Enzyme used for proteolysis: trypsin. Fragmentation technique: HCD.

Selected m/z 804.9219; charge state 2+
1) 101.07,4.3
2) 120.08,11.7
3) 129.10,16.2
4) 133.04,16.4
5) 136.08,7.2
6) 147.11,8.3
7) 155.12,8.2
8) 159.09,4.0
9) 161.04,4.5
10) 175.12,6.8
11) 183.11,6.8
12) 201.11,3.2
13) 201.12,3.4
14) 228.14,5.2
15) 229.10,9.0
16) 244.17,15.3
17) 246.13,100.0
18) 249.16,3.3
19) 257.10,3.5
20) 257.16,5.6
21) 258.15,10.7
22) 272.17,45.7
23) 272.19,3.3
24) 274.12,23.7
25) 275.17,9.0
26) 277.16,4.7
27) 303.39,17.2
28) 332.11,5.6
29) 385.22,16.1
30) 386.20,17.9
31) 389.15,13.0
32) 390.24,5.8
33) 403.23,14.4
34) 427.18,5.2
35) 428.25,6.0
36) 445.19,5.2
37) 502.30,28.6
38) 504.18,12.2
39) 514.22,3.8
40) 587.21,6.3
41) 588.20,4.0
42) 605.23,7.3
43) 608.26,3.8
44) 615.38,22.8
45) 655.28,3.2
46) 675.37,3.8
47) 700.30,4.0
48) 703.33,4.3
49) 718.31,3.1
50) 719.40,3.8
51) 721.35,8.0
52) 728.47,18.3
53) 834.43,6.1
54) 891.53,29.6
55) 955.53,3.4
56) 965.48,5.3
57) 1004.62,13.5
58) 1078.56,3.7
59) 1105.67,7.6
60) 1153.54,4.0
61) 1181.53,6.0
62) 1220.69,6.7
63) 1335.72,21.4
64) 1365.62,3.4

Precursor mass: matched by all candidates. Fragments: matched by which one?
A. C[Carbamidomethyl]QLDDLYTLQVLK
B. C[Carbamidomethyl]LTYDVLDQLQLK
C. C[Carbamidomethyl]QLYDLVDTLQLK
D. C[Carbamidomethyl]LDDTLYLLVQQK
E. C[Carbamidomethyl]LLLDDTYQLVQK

It's D: C[Carbamidomethyl]LDDTLYLLVQQK. Looking at matched b and y ions, we get 1 for A, 3 for B, 1 for C, 16 for D and 5 for E.

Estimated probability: 99%
Assignments: 101.07 (imm Q); 129.10 (y1-18); 133.04 (a1); 136.08 (imm Y); 147.11 (y1); 228.14 (int VQ); 246.13 (a2); 249.16 (int LY-28); 257.16 (y2-18); 258.15 (y2-17); 274.12 (b2); 275.17 (y2); 277.16 (int LY); 332.11 (int DDT); 385.22 (y3-18); 386.20 (y3-17); 389.15 (b3); 390.24 (int LYL); 403.23 (y3); 445.19 (int LDDT); 502.30 (y4); 504.18 (b4); 587.21 (b5-18); 605.23 (b5); 615.38 (y5); 700.30 (b6-18); 718.31 (b6); 728.47 (y6); 891.53 (y7); 1004.62 (y8); 1105.67 (y9); 1220.69 (y10); 1335.72 (y11)